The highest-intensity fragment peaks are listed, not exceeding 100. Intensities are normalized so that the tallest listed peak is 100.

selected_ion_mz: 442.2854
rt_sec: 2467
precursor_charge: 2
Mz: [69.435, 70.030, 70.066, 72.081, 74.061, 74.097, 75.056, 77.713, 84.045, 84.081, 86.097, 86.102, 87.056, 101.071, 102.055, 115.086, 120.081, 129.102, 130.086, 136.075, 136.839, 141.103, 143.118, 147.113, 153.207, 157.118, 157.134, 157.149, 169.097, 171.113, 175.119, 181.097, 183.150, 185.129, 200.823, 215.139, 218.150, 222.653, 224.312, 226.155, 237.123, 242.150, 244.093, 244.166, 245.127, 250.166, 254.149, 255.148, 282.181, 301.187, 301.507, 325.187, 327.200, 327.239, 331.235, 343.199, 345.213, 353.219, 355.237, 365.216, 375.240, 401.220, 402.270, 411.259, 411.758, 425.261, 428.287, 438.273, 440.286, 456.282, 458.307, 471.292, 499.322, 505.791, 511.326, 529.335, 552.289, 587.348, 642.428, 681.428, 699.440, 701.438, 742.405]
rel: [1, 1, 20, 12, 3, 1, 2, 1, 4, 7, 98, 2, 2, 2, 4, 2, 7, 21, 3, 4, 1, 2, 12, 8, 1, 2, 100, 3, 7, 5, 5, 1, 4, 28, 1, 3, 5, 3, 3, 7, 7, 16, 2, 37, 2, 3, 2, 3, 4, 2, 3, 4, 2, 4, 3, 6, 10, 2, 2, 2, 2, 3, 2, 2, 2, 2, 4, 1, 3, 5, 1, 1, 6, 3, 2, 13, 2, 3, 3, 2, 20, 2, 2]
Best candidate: ALGIALTPK (0.99)
Modified residues: none
Molecular formula: C41H74N10O11
Theoretical neutral mass: 882.5539 Da
Error: +2.7 ppm
Explained intensity: 71%
Backbone bonds with an ion: 6 of 8
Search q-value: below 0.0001
Protein: Small ribosomal subunit protein uS4 (rpsD, A0ABY6I291)
Protein's organism: Streptomyces peucetius
Order not fixed by the main ion series: A1-L2, A5-L6
Fragment matches: 70.066 is immonium P | 74.061 is immonium T | 84.081 is immonium K-17 | 86.097 is immonium L/I | 129.102 is y1-18 | 130.086 is y1-17 | 143.118 is internal LG-28 | 147.113 is y1 | 157.134 is a2 | 171.113 is internal LG | 185.129 is b2 | 215.139 is internal LT | 226.155 is y2-18 | 242.150 is b3 | 244.166 is y2 | 327.200 is y3-18 | 327.239 is a4 | 345.213 is y3 | 355.237 is b4 | 440.286 is y4-18 | 511.326 is y5-18 | 529.335 is y5 | 681.428 is y7-18 | 699.440 is y7
Apparently also in the isolation window: VKFPINEPAIAK [z=3] - 218.150 is y2 | 331.235 is y3 | 375.240 is b3 | 402.270 is y4 | 499.322 is y5 | 742.405 is y7

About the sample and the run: Sample from Streptomyces peucetius subsp. caesius. Cleaved with trypsin. Instrument used: Q Exactive HF. Fragmentation used: HCD.